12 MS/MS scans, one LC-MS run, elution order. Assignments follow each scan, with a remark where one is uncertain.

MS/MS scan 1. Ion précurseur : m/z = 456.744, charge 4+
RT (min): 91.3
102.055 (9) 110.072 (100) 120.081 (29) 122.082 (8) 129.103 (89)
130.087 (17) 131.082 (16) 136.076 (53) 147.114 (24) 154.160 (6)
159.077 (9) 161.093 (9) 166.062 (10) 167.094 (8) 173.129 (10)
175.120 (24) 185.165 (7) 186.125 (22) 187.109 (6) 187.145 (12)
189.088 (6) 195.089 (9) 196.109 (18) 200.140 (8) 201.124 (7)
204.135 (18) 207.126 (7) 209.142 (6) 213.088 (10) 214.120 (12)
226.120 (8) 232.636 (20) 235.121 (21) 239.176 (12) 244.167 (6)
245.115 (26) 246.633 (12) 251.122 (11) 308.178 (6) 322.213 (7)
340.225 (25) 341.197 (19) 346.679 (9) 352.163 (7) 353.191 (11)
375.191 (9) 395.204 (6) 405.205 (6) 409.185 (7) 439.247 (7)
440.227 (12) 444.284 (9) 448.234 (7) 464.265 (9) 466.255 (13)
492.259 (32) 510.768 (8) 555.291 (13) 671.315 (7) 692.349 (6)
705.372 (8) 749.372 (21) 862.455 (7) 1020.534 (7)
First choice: [Formyl]-TKPHVNVGTIGHVDHGK (prob. 80%); or T[Formyl]KPHVNVGTIGHVDHGK (prob. 5%)
Too few site-determining ions to place the modification firmly.
Peak annotations for the first candidate:
  102.06 a1
  110.07 imm H
  129.10 y1-H2O
  130.09 y1-NH3
  147.11 y1
  186.13 y2-H2O
  187.11 y2-NH3
  204.14 y2
  246.63 b4^2
  341.20 y3
  346.68 y6^2
  352.16 HVD internal
  353.19 b6^2
  375.19 y7^2
  409.19 GHVD internal
  448.23 PHVN internal
  464.27 a4
  492.26 b4
  510.77 y10^2
  555.29 y5
  692.35 y6
  705.37 b6
  749.37 y7
  862.46 y8
  1020.53 y10

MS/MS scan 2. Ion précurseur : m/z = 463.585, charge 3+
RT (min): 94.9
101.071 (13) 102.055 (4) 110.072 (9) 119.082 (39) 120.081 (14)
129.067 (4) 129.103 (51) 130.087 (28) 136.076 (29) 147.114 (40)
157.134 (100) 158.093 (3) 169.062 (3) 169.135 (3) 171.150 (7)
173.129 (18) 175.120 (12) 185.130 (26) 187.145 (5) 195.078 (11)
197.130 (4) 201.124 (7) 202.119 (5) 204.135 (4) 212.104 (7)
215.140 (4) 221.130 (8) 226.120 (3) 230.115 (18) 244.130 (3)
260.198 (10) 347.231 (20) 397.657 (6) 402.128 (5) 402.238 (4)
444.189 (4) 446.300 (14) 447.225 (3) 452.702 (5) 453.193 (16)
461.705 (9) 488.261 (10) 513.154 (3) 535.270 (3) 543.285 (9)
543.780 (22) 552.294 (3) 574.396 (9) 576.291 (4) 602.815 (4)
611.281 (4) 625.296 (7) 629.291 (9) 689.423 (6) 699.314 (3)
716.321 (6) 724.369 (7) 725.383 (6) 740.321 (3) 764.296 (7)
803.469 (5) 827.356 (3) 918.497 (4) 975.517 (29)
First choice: AGERGVPGPPGAVGPA (prob. 30%)
Peak annotations:
  101.07 a2
  102.06 imm E
  129.07 b2
  226.12 y3-H2O
  230.12 a3
  244.13 y3
  488.26 b11^2
  552.29 b6-H2O
  724.37 b8
  918.50 b10
  975.52 b11

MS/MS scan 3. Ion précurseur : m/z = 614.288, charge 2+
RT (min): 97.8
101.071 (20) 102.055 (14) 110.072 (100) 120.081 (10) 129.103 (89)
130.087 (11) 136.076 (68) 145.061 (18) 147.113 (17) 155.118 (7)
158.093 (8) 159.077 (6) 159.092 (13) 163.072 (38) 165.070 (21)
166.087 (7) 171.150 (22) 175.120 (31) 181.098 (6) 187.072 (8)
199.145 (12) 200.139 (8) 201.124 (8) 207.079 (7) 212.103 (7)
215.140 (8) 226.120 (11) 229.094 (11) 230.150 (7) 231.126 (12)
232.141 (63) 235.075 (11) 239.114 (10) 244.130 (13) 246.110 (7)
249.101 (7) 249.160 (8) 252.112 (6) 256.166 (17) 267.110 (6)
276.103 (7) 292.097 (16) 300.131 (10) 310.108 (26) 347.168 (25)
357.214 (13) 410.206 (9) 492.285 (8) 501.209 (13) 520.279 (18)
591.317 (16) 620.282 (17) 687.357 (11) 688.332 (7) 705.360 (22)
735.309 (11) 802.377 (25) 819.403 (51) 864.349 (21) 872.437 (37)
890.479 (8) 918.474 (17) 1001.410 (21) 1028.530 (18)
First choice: KDLYANNVM[Oxidation]SG (prob. 99%)
Intensity explained: 34%
Cleavages seen: 8 of 10
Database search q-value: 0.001
Cleavage: one end was not made by the enzyme
Peak annotations:
  136.08 imm Y
  145.06 y2-H2O
  163.07 y2
  226.12 b2-H2O
  244.13 b2
  246.11 y3-CH4SO
  292.10 y3-H2O
  300.13 ANN internal
  310.11 y3
  357.21 b3
  410.21 b7^2
  492.29 a4
  520.28 b4
  591.32 b5
  688.33 b6-NH3
  705.36 b6
  802.38 b7-NH3
  819.40 b7
  890.48 a8
  918.47 b8

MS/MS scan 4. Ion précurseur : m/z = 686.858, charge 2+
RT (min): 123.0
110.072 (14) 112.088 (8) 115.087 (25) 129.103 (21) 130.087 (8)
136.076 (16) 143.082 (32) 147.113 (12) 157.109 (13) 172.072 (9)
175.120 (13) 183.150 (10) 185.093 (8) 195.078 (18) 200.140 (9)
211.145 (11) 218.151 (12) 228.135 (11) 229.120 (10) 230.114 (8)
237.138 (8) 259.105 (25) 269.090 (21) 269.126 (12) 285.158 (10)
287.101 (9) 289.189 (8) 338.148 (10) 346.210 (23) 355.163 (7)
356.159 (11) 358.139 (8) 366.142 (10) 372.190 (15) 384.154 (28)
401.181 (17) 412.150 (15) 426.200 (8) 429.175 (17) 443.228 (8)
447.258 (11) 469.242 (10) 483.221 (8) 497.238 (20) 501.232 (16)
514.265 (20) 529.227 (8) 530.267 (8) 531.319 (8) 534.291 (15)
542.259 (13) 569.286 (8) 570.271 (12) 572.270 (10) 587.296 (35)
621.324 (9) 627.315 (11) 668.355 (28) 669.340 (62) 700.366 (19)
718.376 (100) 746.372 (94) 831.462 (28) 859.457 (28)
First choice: no peptide assigned

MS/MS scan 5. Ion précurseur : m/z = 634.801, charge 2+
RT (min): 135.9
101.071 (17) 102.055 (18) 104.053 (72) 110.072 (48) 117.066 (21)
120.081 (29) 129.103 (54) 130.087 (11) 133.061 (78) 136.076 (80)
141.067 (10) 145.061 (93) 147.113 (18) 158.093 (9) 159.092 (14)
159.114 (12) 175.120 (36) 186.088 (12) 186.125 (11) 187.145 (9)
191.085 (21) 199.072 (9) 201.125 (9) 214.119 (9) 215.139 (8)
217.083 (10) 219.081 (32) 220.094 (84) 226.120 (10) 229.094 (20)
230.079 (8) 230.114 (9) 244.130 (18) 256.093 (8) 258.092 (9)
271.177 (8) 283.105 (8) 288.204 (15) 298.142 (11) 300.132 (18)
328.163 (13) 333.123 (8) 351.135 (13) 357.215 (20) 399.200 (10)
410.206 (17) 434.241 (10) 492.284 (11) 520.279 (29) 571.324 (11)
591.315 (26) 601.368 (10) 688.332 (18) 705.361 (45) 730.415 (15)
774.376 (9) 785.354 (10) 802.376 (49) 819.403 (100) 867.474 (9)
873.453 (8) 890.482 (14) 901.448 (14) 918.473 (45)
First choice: KDLYANNVMSGG (prob. 99%)
Intensity explained: 68%
Cleavages seen: 9 of 11
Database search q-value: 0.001
Cleavage: one end was not made by the enzyme
Peak annotations:
  104.05 imm M
  117.07 SG-CO internal
  133.06 y2
  136.08 imm Y
  145.06 SG internal
  158.09 AN-CO internal
  186.09 AN internal
  186.13 NV-CO internal
  191.09 MS-CO internal
  214.12 NV internal
  219.08 MS internal
  220.09 y3
  226.12 b2-H2O
  229.09 NN internal
  244.13 b2
  300.13 ANN internal
  328.16 NNV internal
  333.12 y4-H2O
  351.14 y4
  357.22 b3
  399.20 ANNV internal
  410.21 b7^2
  492.28 a4
  520.28 b4
  591.32 b5
  688.33 b6-NH3
  705.36 b6
  802.38 b7-NH3
  819.40 b7
  890.48 a8
  901.45 b8-NH3
  918.47 b8

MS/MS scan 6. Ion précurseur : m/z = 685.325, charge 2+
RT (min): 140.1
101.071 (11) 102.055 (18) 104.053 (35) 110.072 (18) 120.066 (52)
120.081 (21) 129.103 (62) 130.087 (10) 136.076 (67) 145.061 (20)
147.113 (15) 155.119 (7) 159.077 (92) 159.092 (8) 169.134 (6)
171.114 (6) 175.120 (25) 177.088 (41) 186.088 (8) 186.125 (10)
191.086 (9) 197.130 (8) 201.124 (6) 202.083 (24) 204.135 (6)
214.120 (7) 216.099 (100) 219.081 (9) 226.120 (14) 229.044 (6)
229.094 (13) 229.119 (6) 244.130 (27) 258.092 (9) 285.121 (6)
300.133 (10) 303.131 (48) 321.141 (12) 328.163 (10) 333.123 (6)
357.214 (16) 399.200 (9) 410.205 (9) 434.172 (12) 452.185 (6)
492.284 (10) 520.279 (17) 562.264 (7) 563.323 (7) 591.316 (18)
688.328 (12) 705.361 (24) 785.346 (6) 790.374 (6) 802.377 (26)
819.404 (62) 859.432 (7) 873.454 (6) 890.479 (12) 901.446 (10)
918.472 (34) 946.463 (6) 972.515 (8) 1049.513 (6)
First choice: KDLYANNVMSGGT (prob. 99%)
Intensity explained: 78%
Cleavages seen: 10 of 12
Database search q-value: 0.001
Cleavage: one end was not made by the enzyme
Peak annotations:
  102.06 y1-H2O
  104.05 imm M
  120.07 y1
  136.08 imm Y
  145.06 SG internal
  159.08 y2-H2O
  177.09 y2
  186.09 AN internal
  186.13 NV-CO internal
  191.09 MS-CO internal
  201.12 DL-CO internal
  202.08 SGG internal
  214.12 NV internal
  216.10 y3-H2O
  219.08 MS internal
  226.12 b2-H2O
  229.09 NN internal
  229.12 DL internal
  244.13 b2
  300.13 ANN internal
  303.13 y4-H2O
  321.14 y4
  328.16 NNV internal
  333.12 MSGG internal
  357.21 b3
  399.20 ANNV internal
  410.21 b7^2
  434.17 y5-H2O
  452.19 y5
  492.28 a4
  520.28 b4
  563.32 a5
  591.32 b5
  688.33 b6-NH3
  705.36 b6
  802.38 b7-NH3
  819.40 b7
  890.48 a8
  901.45 b8-NH3
  918.47 b8
  1049.51 b9

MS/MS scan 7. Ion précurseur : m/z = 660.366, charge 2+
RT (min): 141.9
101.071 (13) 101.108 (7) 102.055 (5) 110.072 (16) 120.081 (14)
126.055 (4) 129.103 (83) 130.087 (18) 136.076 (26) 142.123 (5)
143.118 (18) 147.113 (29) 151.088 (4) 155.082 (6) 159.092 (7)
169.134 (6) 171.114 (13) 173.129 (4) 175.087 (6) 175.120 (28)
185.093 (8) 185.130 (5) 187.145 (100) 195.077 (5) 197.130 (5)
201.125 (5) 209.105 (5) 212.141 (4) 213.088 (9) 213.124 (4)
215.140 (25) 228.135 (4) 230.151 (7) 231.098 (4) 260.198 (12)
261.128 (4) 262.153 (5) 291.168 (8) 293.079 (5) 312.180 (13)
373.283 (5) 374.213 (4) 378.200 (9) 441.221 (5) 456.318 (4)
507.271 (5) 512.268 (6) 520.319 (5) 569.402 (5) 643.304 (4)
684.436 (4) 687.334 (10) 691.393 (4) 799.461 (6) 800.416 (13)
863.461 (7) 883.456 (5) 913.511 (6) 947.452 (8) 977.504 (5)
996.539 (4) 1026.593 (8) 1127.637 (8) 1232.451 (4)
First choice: KTLNN[Deamidated]DIM[Oxidation]LIK (prob. 90%)
Intensity explained: 38%
Cleavages seen: 8 of 10
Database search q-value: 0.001
Peak annotations:
  101.11 a1
  129.10 y1-H2O
  130.09 y1-NH3
  147.11 y1
  212.14 b2-H2O
  213.12 b2-NH3
  230.15 b2
  260.20 y2
  373.28 y3
  456.32 y4-CH4SO
  520.32 y4
  569.40 y5-CH4SO
  684.44 y6-CH4SO
  687.33 b6
  799.46 y7-CH4SO
  800.42 b7
  863.46 y7
  883.46 b8-CH4SO
  947.45 b8
  977.50 y8
  996.54 b9-CH4SO
  1026.59 y9-CH4SO
  1127.64 y10-CH4SO

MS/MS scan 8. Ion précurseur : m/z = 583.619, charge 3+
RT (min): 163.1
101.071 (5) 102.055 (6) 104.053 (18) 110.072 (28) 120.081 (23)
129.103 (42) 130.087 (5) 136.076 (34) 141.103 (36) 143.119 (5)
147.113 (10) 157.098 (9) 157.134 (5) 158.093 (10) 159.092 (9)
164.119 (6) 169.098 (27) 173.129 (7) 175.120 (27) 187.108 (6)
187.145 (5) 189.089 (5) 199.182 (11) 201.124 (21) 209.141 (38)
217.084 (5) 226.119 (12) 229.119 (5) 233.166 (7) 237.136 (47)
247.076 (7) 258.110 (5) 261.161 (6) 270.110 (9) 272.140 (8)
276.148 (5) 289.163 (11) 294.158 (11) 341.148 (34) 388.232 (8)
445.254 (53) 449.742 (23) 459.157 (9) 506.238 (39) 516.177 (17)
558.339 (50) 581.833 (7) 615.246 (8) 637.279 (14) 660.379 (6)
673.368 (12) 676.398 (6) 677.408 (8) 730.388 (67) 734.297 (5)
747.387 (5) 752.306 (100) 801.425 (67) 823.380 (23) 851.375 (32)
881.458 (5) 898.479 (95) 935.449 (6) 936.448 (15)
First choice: HLGP[Oxidation]DTDVPAGDIGVGGR (prob. 30%)
Peak annotations:
  110.07 imm H
  129.10 GV-CO internal
  141.10 PA-CO internal
  157.10 GV internal
  158.09 y1-NH3
  169.10 PA internal
  175.12 y1
  189.09 DT-CO internal
  201.12 DI-CO internal
  217.08 DT internal
  226.12 PAG internal
  229.12 DI internal
  272.14 y3-NH3
  289.16 y3
  341.15 PAGD internal
  388.23 y4
  445.25 y5
  449.74 y10^2
  558.34 y6
  673.37 y7
  730.39 y8
  801.43 y9
  881.46 y10-NH3
  898.48 y10

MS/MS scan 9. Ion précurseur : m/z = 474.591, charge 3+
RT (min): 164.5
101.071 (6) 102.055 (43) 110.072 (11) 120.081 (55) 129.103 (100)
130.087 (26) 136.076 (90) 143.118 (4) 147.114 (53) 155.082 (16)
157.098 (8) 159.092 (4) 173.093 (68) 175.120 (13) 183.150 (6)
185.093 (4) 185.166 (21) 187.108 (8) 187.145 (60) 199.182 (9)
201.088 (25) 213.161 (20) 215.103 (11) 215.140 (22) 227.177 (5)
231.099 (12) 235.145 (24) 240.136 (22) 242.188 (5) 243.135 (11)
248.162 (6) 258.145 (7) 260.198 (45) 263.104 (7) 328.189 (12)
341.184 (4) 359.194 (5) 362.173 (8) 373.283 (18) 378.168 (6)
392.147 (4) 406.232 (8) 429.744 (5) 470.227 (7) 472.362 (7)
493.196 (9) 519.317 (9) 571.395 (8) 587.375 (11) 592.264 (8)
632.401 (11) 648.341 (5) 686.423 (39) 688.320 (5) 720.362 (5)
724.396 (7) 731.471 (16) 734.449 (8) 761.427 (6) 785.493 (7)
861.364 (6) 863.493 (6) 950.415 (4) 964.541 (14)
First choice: AEEKTEFDVILK (prob. 99%)
Intensity explained: 54%
Cleavages seen: 9 of 11
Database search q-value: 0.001
Cleavage: one end was not made by the enzyme
Peak annotations:
  102.06 imm E
  120.08 imm F
  129.10 y1-H2O
  130.09 y1-NH3
  147.11 y1
  173.09 a2
  187.15 y3^2
  201.09 b2
  242.19 y2-H2O
  260.20 y2
  328.19 DVI internal
  341.18 EKT-H2O internal
  359.19 EKT internal
  362.17 FDV internal
  373.28 y3
  378.17 TEF internal
  392.15 EFD internal
  493.20 TEFD internal
  587.38 y5
  688.32 b6
  734.45 y6
  863.49 y7
  950.42 b8
  964.54 y8

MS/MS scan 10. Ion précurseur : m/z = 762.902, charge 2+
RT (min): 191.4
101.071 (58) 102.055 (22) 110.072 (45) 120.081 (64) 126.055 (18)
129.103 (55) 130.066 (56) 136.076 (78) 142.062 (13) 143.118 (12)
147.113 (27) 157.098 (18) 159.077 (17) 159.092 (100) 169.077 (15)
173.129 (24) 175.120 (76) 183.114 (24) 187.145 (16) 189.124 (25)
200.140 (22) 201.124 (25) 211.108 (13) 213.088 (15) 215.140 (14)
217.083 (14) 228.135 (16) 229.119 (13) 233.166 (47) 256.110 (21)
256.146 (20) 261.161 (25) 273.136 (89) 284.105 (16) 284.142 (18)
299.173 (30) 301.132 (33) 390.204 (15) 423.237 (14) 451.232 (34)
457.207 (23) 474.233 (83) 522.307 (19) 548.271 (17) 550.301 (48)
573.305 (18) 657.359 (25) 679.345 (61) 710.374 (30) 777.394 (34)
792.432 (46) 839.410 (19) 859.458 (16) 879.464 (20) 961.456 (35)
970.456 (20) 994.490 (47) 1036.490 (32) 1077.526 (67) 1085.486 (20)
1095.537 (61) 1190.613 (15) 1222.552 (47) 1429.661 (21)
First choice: LAEHVELSDTIQVA (prob. 99%)
Intensity explained: 30%
Cleavages seen: 8 of 13
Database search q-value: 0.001
Cleavage: one end was not made by the enzyme
Peak annotations:
  101.07 imm Q
  102.06 imm E
  110.07 imm H
  189.12 y2
  299.17 y3-H2O
  423.24 a4
  451.23 b4
  522.31 a5
  548.27 b10^2
  550.30 b5
  679.35 b6
  792.43 b7
  879.46 b8
  994.49 b9
  1077.53 b10-H2O
  1095.54 b10
  1190.61 b11-H2O

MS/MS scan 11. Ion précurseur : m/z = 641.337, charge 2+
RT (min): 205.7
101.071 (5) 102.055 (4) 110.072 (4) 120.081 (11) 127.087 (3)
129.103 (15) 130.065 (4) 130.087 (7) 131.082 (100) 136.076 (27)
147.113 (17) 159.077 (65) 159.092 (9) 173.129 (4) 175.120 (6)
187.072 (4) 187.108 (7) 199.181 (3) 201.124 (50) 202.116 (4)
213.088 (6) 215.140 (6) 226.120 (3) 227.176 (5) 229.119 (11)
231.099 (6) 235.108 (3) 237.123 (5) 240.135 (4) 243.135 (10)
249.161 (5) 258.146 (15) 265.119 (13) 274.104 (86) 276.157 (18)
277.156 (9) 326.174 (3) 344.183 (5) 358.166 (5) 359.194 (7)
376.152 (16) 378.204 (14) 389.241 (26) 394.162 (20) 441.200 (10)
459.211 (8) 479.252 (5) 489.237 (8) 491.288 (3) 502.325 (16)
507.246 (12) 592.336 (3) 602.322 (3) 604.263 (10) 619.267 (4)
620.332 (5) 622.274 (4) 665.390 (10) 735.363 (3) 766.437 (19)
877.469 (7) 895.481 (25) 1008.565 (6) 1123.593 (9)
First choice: SADIETYLLEK (prob. 99%)
Intensity explained: 84%
Cleavages seen: 9 of 10
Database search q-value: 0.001
Cleavage: one end was not made by the enzyme
Peak annotations:
  102.06 imm E
  129.10 y1-H2O
  130.09 y1-NH3
  131.08 a2
  136.08 imm Y
  147.11 y1
  159.08 b2
  187.07 AD internal
  199.18 LL-CO internal
  201.12 DI-CO internal
  213.09 ET-H2O internal
  215.14 IE-CO internal
  227.18 LL internal
  229.12 DI internal
  231.10 ET internal
  237.12 TY-CO internal
  243.14 IE internal
  249.16 YL-CO internal
  258.15 y2-H2O
  265.12 TY internal
  274.10 b3
  276.16 y2
  277.16 YL internal
  326.17 IET-H2O internal
  344.18 IET internal
  376.15 ETY-H2O internal
  378.20 TYL internal
  389.24 y3
  394.16 ETY internal
  459.21 DIET internal
  491.29 TYLL internal
  502.33 y4
  507.25 IETY internal
  665.39 y5
  766.44 y6
  877.47 y7-H2O
  895.48 y7
  1008.57 y8
  1123.59 y9

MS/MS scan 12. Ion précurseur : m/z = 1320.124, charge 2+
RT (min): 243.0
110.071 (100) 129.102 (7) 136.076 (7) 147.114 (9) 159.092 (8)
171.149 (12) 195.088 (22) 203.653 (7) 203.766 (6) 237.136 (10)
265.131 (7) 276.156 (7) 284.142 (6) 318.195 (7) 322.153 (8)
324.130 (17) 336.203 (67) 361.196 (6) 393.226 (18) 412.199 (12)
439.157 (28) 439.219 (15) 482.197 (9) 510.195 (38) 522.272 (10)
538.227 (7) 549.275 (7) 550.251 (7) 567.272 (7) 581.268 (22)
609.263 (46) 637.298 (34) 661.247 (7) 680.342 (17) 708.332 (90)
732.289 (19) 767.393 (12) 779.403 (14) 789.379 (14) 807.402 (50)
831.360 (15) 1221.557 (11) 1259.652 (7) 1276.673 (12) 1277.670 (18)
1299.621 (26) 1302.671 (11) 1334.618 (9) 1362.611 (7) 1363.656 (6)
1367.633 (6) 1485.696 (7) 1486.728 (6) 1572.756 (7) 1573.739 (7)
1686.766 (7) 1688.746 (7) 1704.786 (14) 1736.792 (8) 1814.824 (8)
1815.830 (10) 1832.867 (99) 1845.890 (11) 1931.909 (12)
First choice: unassigned

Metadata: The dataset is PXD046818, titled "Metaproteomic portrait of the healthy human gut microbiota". Experimental condition: organism: human gut metagenome; material: feces; clinical group: healthy. Digestion enzyme: trypsin. Which instrument and fragmentation? orbitrap and HCD.